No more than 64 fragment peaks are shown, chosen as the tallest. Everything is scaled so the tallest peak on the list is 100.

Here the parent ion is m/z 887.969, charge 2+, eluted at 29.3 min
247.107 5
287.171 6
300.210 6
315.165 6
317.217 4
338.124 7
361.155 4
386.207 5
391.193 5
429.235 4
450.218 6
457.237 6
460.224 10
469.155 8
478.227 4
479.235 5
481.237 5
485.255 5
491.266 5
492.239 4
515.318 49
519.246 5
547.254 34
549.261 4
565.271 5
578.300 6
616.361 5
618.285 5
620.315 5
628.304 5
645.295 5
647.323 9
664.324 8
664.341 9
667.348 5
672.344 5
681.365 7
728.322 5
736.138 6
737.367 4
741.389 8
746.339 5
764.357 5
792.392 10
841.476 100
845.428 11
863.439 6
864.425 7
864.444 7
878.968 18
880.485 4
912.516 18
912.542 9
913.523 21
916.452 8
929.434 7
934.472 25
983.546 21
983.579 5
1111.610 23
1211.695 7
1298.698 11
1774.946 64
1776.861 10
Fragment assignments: 287.171: a4; 315.165: b4; 317.217: y3; 460.224: b5-H2O; 478.227: b5; 515.318: y5; 547.254: b6-H2O; 565.271: b6; 616.361: y6; 664.324: b7; 792.392: b8; 841.476: y9; 845.428: b9-H2O; 863.439: b9; 878.968: p-H2O(2+); 912.516: y10; 913.523: y10+i; 916.452: b10-H2O; 934.472: b10; 983.546: y11; 1111.610: y12
First choice: AGVSYSVQAAPAGTPTAVK
P(correct): 0.99
Modifications: none
Chemical formula: C78H127N21O26
Matched intensity: 55%
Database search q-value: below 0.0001
Species: Caulobacter vibrioides
Residues whose order the peaks leave open: A1-S4, P11-G13, P15-T16, A17-K19

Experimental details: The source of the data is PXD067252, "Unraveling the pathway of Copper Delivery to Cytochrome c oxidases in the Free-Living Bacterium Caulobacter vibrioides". The origin of the sample is Caulobacter vibrioides NA1000. Conditions of this sample: strain: NA1000; material: whole cells. Proteolysis was carried out with trypsin. The instrument in this experiment was timsTOF Pro.